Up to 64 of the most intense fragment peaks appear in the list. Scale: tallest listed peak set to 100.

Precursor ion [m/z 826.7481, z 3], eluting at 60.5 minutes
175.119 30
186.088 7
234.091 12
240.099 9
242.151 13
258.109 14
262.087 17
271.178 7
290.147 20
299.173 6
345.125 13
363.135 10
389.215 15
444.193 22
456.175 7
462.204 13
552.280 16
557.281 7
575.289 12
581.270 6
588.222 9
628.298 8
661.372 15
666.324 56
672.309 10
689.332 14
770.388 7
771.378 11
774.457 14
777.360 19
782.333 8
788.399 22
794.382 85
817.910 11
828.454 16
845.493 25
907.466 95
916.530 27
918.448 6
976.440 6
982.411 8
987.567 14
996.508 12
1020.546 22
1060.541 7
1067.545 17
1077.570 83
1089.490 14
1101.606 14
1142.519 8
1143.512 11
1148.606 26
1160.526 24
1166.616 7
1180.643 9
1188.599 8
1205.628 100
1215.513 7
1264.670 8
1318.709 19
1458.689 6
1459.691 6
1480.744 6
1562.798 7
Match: SC[Propionamide]TVLNVEGDALGAGLLQNYVDR
Assignment confidence: 75%
Alternative assignments: n/a
Measured neutral mass: 2477.222 Da
Peaks accounted for:
1205.628,y11
907.466,y7
794.382,y6
1077.570,y9
666.324,y5
175.119,y1
1148.606,y10
1160.526,b11
444.193,b4-H2O
788.399,b7
1020.546,y8
290.147,y2
777.360,y6-NH3
1318.709,y12
262.087,b2
552.280,y4
389.215,y3
689.332,b6
1089.490,b10
462.204,b4
345.125,b3-H2O
242.151,internal-LQ
234.091,a2
575.289,b5
771.378,b7-NH3
1143.512,b11-NH3
672.309,b6-NH3
363.135,b3
1188.599,y11-NH3
1142.519,b11-H2O
557.281,b5-H2O
186.088,internal-GAG
770.388,b7-H2O
1060.541,y9-NH3
1459.691,b15 iso1
299.173,internal-LGAG
1458.689,b15

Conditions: Species: Homo sapiens. Recorded for this sample: strain: HEK-293T; material: cells; genotype: Flag empty vector; treatment: anti-Flag immunoprecipitation; time: 48 h after transfection; extract: Flag M2-agarose pull-down, SDS-PAGE. Protein digestion was performed with trypsin. Instrument: Orbitrap Fusion Lumos; fragmentation: HCD.